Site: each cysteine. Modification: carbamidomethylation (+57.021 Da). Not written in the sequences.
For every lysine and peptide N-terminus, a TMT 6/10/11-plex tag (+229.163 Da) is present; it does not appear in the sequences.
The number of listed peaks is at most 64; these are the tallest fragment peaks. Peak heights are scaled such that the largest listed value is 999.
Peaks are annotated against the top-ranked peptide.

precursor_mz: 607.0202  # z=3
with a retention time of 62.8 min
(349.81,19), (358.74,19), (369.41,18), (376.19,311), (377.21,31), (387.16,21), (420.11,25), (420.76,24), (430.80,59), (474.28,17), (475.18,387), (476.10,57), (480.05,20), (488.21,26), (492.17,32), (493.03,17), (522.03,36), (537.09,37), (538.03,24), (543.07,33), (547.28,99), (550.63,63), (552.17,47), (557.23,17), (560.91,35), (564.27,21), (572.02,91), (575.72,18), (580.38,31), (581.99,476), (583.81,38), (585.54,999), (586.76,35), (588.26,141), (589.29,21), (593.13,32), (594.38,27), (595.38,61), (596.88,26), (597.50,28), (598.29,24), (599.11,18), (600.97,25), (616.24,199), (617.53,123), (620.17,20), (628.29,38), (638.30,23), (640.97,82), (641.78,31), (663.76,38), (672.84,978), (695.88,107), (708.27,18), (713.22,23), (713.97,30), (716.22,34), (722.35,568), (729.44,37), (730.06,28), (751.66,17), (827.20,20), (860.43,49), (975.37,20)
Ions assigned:
376.19: y1
475.18: y2
588.26: y3
860.43: b6
975.37: b7
616.24: b9²⁺
672.84: b10²⁺
722.35: b11²⁺
377.21: y1 13C
476.10: y2 13C
589.29: y3 13C
Peptide call: IFANNADQQLVK
Assignment confidence: very likely
Modifications: only the fixed ones | Precursor error: -1.0 ppm | Intensity explained: 46% | Bond coverage: 5 of 11 | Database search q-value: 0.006 | Species: Mus musculus

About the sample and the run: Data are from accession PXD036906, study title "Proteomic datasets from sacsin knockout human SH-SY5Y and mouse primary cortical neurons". The sample derives from Mus musculus. Cleavage enzyme: trypsin. Ion dissociation was performed by CID. Fragment masses are of low resolution, good to about 0.5 m/z.